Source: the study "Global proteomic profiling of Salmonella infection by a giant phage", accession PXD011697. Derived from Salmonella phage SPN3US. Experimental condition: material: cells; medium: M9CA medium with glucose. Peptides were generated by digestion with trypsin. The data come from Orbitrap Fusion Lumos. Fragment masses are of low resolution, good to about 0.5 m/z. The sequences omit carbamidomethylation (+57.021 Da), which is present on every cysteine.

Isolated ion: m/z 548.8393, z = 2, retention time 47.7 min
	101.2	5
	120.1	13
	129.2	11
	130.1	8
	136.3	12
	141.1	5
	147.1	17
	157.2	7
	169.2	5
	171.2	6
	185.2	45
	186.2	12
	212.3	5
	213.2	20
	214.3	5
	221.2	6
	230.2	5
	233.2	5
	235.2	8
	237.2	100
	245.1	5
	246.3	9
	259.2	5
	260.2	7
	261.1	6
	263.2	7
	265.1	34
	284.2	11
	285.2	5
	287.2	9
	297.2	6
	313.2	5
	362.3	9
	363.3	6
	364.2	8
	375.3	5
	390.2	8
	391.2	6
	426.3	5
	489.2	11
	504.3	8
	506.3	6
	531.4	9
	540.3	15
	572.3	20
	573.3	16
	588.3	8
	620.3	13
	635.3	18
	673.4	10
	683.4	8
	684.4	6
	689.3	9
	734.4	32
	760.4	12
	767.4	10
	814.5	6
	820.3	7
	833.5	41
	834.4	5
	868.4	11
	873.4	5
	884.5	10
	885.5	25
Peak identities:
ion	m/z
y1	147.1
y3	362.3
y5	572.3
y8	884.5
b2	213.2
b3	284.2
y1-18	129.2
y6-17	683.4
a2	185.2
Leading candidate: VIALQPISQK
Confidence in the match: 0.99
Runners-up: none in contention
Modifications: none
Calculated mass: 1095.6652 Da
Precursor error: -1.0 ppm
Intensity explained: 19%
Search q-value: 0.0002